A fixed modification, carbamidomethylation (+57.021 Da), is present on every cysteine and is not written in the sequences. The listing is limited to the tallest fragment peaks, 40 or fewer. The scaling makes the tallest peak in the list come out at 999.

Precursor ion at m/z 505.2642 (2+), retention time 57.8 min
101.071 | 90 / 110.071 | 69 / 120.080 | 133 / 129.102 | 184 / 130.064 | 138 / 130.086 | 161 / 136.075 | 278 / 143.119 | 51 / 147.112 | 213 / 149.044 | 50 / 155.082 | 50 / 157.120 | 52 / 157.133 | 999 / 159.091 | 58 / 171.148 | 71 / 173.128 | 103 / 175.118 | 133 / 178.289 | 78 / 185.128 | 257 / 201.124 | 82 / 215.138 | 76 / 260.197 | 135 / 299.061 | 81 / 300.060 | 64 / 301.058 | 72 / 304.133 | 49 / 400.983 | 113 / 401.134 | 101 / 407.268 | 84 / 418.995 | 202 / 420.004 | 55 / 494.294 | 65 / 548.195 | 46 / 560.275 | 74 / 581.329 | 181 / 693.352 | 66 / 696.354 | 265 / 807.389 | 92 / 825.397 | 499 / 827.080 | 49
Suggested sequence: ALEDSSFLK - 99%
Modified residues: none
Molecular formula: C45H72N10O16
Matched intensity: 58%
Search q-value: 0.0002
Protein: LIM domain only protein 7 (LMO7, Q8WWI1)
Protein's organism: Homo sapiens
Observed mass: 1008.514 Da
Peak labels: 147.11 y1, 260.20 y2, 407.27 y3, 494.29 y4, 581.33 y5, 696.35 y6, 825.40 y7, 185.13 b2, 129.10 y1-H2O, 130.09 y1-NH3, 807.39 y7-H2O, 157.13 a2, 120.08 imm F

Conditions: Organism of origin: Homo sapiens. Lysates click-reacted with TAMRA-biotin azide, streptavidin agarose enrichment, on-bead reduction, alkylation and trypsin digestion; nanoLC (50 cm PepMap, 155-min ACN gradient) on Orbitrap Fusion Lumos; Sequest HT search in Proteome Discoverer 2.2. Recorded for this sample: strain: OSU-CLL; material: cells; treatment: alkyne-tagged analog 19; time: 2 h; extract: click-chemistry biotin azide streptavidin pull-down, tryptic digest. Proteolytic enzyme: trypsin. Instrument = Orbitrap Fusion Lumos; fragmentation = HCD.